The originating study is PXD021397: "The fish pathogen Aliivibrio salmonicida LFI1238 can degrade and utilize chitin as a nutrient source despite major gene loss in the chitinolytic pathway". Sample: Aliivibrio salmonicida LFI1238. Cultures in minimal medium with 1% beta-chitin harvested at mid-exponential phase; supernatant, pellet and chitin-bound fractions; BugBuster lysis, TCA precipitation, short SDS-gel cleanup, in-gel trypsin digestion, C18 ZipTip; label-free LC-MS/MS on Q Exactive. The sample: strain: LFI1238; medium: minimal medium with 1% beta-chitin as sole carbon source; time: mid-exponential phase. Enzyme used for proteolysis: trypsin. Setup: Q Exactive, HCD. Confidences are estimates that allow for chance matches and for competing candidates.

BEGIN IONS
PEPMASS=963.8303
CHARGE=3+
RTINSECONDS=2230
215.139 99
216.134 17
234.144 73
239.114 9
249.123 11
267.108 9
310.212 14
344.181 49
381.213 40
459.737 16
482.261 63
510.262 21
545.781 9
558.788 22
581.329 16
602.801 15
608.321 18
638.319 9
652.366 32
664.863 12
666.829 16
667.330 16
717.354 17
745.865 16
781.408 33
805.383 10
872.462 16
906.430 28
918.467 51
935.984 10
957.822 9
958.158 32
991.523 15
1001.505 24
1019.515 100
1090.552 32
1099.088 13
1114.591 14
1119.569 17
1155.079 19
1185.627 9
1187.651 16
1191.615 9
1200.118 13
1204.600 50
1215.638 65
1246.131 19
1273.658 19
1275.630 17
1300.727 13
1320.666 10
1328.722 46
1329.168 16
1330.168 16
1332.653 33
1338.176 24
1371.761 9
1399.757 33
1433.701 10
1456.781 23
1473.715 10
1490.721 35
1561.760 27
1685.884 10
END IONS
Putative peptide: TLEFSDGRIPVIAGTGANATHEAVTFSK
Assignment confidence: 99%
Modified residues: none; Elemental formula: C127H201N35O42; Theoretical neutral mass: 2888.4668 Da; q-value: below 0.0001; From protein: 4-hydroxy-tetrahydrodipicolinate synthase (dapA, B6EJT2); Position in protein: 63-90; Protein's organism: Aliivibrio salmonicida; Observed mass: 2888.469 Da; Residues whose order the peaks leave open: T1-L2, S5-D6, G7-R8, S27-K28
Peaks accounted for: 234.14 y2+; 381.21 y3+; 482.26 y4+; 581.33 y5+; 652.37 y6+; 781.41 y7+; 918.47 y8+; 459.74 y8++; 1090.55 y10+; 545.78 y10++; 1204.60 y11+; 602.80 y11++; 1275.63 y12+; 638.32 y12++; 1332.65 y13+; 666.83 y13++; 1433.70 y14+; 717.35 y14++; 1490.72 y15+; 745.87 y15++; 1561.76 y16+; 1099.09 y22++; 1200.12 y24++; 1273.66 y25++; 1338.18 y26++; 215.14 b2+; 344.18 b3+; 906.43 b8+; 1019.52 b9+; 510.26 b9++; 558.79 b10++; 1215.64 b11+; 608.32 b11++; 1328.72 b12+; 664.86 b12++; 1399.76 b13+; 1456.78 b14+; 1685.88 b17+; 935.98 b19++; 1119.57 b22++; 1155.08 b23++; 216.13 y2-H2O+; 1191.62 y24-NH3++; 1329.17 y26-H2O++; 1001.51 b9-H2O+; 1246.13 b25-H2O++; 991.52 a9+; 1300.73 a12+; 1371.76 a13+; 957.82 precursor-H2O+++; 958.16 precursor-NH3+++; 239.11 int(TH); 249.12 int(TF); 267.11 int(HE); 310.21 int(IPV); 667.33 y13++ M+1